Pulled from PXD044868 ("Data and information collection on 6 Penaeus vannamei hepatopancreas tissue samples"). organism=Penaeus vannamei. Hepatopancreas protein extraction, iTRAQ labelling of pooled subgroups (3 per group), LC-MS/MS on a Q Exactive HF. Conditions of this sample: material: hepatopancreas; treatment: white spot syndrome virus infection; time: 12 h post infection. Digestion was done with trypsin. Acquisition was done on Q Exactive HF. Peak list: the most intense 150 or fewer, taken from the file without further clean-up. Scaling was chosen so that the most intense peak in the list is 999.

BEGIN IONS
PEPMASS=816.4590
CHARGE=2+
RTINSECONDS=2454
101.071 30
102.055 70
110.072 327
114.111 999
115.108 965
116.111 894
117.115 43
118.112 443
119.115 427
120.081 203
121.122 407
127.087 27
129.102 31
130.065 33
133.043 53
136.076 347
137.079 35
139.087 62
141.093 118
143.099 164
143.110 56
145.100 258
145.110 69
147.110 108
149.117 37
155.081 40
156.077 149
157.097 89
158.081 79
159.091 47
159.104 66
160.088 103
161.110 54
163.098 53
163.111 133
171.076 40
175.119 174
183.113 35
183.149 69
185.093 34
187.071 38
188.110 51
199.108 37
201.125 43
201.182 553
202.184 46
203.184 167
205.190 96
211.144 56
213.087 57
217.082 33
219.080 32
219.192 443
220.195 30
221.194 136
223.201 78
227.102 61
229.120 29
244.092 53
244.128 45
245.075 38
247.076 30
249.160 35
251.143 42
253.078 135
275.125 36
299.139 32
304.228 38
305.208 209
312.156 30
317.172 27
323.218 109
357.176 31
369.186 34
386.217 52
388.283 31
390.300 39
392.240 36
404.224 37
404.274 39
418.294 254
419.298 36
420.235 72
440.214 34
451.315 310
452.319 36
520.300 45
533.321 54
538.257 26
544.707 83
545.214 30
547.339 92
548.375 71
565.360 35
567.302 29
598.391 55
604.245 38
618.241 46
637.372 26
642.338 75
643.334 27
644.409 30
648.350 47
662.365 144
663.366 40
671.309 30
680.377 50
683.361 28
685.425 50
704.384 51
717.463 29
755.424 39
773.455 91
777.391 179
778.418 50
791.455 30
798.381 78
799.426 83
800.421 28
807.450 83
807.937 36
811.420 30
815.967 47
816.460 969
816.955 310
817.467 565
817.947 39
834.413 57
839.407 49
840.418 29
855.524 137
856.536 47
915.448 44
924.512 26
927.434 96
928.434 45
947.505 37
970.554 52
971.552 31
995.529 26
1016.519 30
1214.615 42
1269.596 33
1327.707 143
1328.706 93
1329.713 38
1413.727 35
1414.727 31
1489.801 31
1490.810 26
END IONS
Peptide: [iTRAQ8plex]-LEDN[Deamidated]GISFK[iTRAQ8plex] (confidence 99%)
Precursor error: +0.4 ppm
Share of listed intensity explained: 45%
Bonds covered: 8 of 8
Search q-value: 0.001
Order not fixed by the main ion series: none
Matched peaks: 114.111 -> tag reporter | 816.460 -> precursor++ | 115.108 -> tag reporter | 116.111 -> tag reporter | 118.112 -> tag reporter | 119.115 -> tag reporter | 121.122 -> tag reporter | 816.955 -> precursor++ iso1 | 451.315 -> y1+ | 418.294 -> b1+ | 777.391 -> b4+ | 662.365 -> b3+ | 855.524 -> y5+ | 547.339 -> b2+ | 807.450 -> precursor-H2O++ | 102.055 -> immonium E | 834.413 -> b5+ | 598.391 -> y2+ | 970.554 -> y6+ | 685.425 -> y3+ | 117.115 -> tag reporter | 1214.615 -> y8+ | 663.366 -> b3+ iso1 | 390.300 -> a1+ | 947.505 -> b6+ | 419.298 -> b1+ iso1 | 452.319 -> y1+ iso1 | 807.937 -> precursor-NH3++ | 971.552 -> y6+ iso1 | 1016.519 -> b7-H2O+